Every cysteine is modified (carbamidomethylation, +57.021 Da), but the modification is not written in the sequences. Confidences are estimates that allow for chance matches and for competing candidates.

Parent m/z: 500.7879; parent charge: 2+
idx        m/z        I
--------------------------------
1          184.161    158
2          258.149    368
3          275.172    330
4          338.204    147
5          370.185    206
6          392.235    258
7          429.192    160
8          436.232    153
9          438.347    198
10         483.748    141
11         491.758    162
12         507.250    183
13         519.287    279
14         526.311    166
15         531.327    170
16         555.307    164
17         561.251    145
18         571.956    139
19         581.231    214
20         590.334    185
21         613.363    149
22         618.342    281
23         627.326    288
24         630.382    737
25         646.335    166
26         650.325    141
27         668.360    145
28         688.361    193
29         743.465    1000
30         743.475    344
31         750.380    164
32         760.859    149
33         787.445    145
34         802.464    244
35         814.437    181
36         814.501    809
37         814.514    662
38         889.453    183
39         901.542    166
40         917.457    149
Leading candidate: DAALEILQK
Probability: 95%
Runners-up: nothing close
Calculated mass: 999.5601 Da
Mass error: +1.2 ppm
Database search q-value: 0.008
Protein: 6,7-dimethyl-8-ribityllumazine synthase (ribH, A0A3M7LFM8)
Taxon: Chryseobacterium nematophagum
Order taken from the database: D1-A2, E5-L7, Q8-K9
Assignments: 258.149 (y2-NH3) | 275.172 (y2) | 613.363 (y5-NH3) | 630.382 (y5) | 743.465 (y6) | 814.501 (y7)

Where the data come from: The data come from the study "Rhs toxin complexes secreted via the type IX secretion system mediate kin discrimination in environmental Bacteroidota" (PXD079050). The analysed material came from Chryseobacterium nematophagum. Sample conditions: material: culture supernatant (secreted proteins); genotype: wild type; time: overnight culture; extract: TCA precipitation. Proteolysis: trypsin. Measurements were performed with timsTOF HT as the instrument.